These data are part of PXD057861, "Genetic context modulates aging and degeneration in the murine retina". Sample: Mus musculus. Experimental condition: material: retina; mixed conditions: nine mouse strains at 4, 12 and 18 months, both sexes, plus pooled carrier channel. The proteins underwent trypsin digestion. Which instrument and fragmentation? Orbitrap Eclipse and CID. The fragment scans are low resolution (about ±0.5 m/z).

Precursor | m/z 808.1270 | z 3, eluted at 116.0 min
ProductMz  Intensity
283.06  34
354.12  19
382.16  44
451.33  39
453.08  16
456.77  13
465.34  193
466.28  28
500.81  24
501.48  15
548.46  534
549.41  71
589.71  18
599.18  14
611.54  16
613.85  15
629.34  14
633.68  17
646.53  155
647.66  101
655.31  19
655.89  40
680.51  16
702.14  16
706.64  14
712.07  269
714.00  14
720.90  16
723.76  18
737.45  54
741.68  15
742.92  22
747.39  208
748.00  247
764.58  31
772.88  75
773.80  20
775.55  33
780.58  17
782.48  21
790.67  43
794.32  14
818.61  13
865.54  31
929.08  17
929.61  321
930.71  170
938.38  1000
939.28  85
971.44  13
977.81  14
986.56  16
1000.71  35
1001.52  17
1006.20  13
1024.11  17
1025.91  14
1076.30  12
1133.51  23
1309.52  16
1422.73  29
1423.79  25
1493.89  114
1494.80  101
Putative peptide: [+304.2071]-ITGEC[+57.0215]PFSLLAPGQVPK[+304.2071], almost certain, 99%
Elemental formula: C98[13C]14H182N22[15N]4O30S
Monoisotopic mass: 2421.3587 Da
Matched intensity: 72%
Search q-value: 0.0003
Protein match: Guanylate cyclase soluble subunit alpha-1 (Gucy1a1, Q9ERL9)
Position in protein: 11-27
Taxon: Mus musculus
Neutral mass: 2421.359 Da
Fragment annotation: [(938.38, "b15++"), (548.46, "y2"), (929.61, "y6"), (712.07, "b10++"), (747.39, "b11++"), (465.34, "y6++"), (930.71, "y6 13C"), (646.53, "b9-H2O++"), (1493.89, "b11"), (1494.80, "b11 13C"), (549.41, "y2 13C"), (451.33, "y1"), (1000.71, "y7"), (775.55, "y4"), (865.54, "b5"), (1422.73, "b10"), (1423.79, "b10 13C"), (500.81, "y7++"), (1001.52, "y7 13C")]